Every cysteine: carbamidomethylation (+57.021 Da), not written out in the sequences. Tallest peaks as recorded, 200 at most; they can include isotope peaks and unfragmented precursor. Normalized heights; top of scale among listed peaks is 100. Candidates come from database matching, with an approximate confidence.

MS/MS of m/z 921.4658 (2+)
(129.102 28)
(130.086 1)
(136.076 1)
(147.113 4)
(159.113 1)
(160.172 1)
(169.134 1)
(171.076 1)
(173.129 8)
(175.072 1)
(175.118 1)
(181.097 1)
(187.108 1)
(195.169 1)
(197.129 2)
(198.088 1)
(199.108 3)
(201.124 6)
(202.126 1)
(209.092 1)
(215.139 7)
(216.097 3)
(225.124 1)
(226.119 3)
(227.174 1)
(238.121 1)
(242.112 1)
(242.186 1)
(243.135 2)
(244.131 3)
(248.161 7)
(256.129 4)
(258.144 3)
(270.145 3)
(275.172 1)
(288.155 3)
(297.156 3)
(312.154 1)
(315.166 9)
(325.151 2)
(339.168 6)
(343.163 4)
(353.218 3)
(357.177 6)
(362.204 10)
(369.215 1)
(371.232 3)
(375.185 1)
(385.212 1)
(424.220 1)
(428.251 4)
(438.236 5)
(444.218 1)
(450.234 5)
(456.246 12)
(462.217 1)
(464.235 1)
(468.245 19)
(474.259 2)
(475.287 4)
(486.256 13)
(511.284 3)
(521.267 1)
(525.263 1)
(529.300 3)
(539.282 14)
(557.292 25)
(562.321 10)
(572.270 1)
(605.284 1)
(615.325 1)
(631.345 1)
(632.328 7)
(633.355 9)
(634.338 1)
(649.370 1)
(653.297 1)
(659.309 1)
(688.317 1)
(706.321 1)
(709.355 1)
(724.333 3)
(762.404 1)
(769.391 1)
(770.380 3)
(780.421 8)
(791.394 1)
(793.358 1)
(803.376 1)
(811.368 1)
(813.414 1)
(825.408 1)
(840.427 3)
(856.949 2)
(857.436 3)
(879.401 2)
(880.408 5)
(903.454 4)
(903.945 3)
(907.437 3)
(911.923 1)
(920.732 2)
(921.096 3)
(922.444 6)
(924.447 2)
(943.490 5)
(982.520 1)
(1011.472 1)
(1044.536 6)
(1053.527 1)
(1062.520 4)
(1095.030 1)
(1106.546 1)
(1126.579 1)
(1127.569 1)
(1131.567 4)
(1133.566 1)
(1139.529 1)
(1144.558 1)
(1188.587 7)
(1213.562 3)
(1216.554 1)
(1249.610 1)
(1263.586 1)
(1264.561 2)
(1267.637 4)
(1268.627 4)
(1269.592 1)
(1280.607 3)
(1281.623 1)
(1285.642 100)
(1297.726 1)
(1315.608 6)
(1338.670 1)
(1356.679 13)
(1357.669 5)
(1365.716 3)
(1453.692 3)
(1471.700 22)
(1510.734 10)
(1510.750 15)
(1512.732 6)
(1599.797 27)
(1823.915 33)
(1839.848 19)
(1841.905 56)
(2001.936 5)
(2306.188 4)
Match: ELKDAPGSTYFASLSQK
Confidence: 99%
Molecular formula: C82H128N20O28
Mass error: -2.0 ppm
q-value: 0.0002
Taxon: Sordaria macrospora
Neutral mass: 1840.917 Da
Residues the ladder does not order: none
Peak labels:
y1-H2O	129.102
y1-NH3	130.086
Y immonium	136.076
y1	147.113
internal SL-CO	173.129
internal SQ-H2O	198.088
internal SL	201.124
internal SL M+1	202.126
a2	215.139
internal SQ	216.097
b2-H2O	225.124
internal APG	226.119
internal PGS	242.112
internal LK	242.186
b2	243.135
internal KD	244.131
y2-NH3	258.144
internal SLS-H2O	270.145
y2	275.172
internal SLS	288.155
internal KDA	315.166
internal PGST	343.163
b3-H2O	353.218
y3	362.204
b3	371.232
internal LKDA	428.251
b9²⁺	450.234
b4-H2O	468.245
y4	475.287
b4	486.256
a5	529.300
b5-H2O	539.282
b5	557.292
y5	562.321
b11²⁺	605.284
y6	633.355
internal PGSTYF	653.297
y7-H2O	762.404
y7	780.421
y15-H2O²⁺	791.394
y16²⁺	856.949
y8	943.490
y9	1044.536
b10	1062.520
y10	1131.567
y11	1188.587
b12-NH3	1263.586
y12-H2O	1267.637
y12-NH3	1268.627
b12	1280.607
y12	1285.642
y13-H2O	1338.670
y13	1356.679
y14-H2O	1453.692
y14	1471.700
y15	1599.797

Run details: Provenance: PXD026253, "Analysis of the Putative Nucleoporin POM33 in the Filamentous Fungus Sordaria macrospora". The sample was taken from Sordaria macrospora. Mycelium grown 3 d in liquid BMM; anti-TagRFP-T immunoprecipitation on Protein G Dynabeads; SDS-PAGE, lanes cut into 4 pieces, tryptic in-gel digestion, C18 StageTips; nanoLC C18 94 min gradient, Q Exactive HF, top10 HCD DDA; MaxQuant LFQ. Conditions of this sample: material: mycelium; medium: biomalt maize medium (BMM), liquid; time: 3 days growth; extract: anti-TagRFP-T pulldown, in-gel tryptic digest. Digested with trypsin. The measurements were made on Q Exactive HF. The peak lists were processed by MaxQuant, which moves fragments of known charge to their 1+ m/z.